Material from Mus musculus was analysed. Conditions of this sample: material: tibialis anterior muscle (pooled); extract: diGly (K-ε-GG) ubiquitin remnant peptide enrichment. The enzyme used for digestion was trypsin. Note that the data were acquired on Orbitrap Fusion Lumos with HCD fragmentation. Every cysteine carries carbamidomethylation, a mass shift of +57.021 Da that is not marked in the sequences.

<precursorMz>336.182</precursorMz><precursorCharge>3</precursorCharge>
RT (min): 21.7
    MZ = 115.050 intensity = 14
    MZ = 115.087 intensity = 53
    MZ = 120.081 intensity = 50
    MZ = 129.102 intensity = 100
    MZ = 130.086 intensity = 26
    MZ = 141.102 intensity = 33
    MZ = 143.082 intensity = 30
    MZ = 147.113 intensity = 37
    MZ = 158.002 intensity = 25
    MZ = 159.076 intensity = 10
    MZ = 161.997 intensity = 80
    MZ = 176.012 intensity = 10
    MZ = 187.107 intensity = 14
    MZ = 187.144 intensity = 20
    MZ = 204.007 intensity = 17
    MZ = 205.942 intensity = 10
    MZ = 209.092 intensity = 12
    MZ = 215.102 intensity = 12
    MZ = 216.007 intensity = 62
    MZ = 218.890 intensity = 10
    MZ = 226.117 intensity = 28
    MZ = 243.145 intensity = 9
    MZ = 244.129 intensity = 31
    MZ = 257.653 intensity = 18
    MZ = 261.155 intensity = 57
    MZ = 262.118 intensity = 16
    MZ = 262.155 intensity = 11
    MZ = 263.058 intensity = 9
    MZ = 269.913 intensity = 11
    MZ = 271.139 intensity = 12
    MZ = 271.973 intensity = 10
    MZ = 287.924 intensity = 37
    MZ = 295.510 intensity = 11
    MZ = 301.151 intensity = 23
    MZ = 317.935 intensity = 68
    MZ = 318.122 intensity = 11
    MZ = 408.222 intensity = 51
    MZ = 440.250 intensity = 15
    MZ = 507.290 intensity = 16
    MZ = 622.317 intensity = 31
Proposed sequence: AAK(gg)DVFNK (prob. 99%)
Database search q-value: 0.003
From protein: Non-selective voltage-gated ion channel VDAC3 (Vdac3, Q60931)
Position in protein: 13-20
Taxon: Mus musculus
Stretches of unproven order: none
Fragment matches: y1 at 147.113, y2 at 261.155, y3 at 408.222, y4 at 507.290, y5 at 622.317, b2 at 143.082, y1-H2O at 129.102, y1-NH3 at 130.086, y2-H2O at 243.145, y2-NH3 at 244.129, a2 at 115.087, imm(F) at 120.081